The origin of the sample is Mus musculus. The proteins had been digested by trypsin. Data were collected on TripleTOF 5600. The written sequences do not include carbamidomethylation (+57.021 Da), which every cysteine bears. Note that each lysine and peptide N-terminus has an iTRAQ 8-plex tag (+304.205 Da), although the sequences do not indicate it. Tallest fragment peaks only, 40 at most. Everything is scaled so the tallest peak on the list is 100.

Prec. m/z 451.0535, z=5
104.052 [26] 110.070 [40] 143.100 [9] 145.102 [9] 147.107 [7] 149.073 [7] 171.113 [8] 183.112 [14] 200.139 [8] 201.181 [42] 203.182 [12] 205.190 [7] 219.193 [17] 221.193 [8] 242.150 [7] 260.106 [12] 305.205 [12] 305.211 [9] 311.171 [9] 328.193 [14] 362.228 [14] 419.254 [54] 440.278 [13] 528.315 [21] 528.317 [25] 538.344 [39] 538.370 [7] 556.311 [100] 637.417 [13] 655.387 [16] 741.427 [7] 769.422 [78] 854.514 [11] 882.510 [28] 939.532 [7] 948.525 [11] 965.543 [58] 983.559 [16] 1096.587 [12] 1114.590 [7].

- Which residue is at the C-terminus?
  K, that is, lysine.

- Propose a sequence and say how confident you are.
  {"GGHVNLTMLGAMQVSK": 0.99}

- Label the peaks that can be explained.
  {"imm. M": 104.052, "imm. H": 110.070, "internal LG": 171.113, "internal LGA": 242.150, "internal MQ": 260.106, "tag ion": 305.211, "b4(2+)": 328.193, "b1": 362.228, "b2": 419.254, "a3": 528.317, "y2": 538.344, "b3": 556.311, "y3": 637.417, "b4": 655.387, "a5": 741.427, "b5": 769.422, "a6": 854.514, "b6": 882.510, "b7-18": 965.543, "b7": 983.559, "b8-18": 1096.587, "b8": 1114.590}